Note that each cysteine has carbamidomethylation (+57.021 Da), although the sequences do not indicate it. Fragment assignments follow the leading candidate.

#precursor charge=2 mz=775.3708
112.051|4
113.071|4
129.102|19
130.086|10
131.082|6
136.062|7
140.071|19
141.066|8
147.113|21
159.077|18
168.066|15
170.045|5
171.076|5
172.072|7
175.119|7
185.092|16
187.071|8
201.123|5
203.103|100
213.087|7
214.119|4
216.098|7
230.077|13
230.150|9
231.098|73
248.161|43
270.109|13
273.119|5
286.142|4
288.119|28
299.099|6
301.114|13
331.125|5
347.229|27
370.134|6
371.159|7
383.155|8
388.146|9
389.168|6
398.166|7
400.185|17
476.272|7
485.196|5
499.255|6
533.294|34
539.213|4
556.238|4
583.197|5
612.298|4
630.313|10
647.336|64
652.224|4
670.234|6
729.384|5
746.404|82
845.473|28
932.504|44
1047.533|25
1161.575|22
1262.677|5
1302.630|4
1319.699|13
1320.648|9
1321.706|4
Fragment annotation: 129.10 is y1-H2O+ | 130.09 is y1-NH3+ | 131.08 is int(GT-CO) | 141.07 is int(GT-H2O) | 147.11 is y1+ | 159.08 is int(GT) | 172.07 is int(NG) | 187.07 is int(EG) | 201.12 is int(VT) | 203.10 is a2+ | 213.09 is b2-H2O+ | 214.12 is int(VN) | 216.10 is int(TN) | 230.08 is int(ND) | 230.15 is y2-H2O+ | 231.10 is b2+ | 248.16 is y2+ | 270.11 is b3-H2O+ | 273.12 is int(GTN) | 286.14 is int(GEV) | 288.12 is b3+ | 301.11 is int(NGE) | 331.13 is int(TND) | 347.23 is y3+ | 371.16 is b4-H2O+ | 388.15 is int(GTND) | 389.17 is b4+ | 400.19 is int(VNGE) | 476.27 is y4+ | 485.20 is b5-H2O+ | 533.29 is y5+ | 630.31 is y6-NH3+ | 647.34 is y6+ | 729.38 is y7-NH3+ | 746.40 is y7+ | 845.47 is y8+ | 932.50 is y9+ | 1047.53 is y10+ | 1161.58 is y11+ | 1302.63 is y13-NH3+
Interpretation: TEGTNDSVVNGEVTK (confidence 0.99)
Modifications: none
Mass error: +0.2 ppm
Share of listed intensity explained: 83%
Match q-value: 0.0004
From protein: Nucleolar protein dao-5 (LOC118272574, A0A9R0EMH8)
Measured neutral mass: 1548.727 Da

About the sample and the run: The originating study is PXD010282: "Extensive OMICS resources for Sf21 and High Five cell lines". The study's record names Spodoptera frugiperda and Trichoplusia ni. Sample details: strain: Sf21; material: cells; extract: tryptic peptides, high pH reversed-phase prefractionated; method: MaxQuant Andromeda peak list, HCD FTMS. Digestion: trypsin. Fragments with a clear isotope pattern were recalculated as singly charged ions.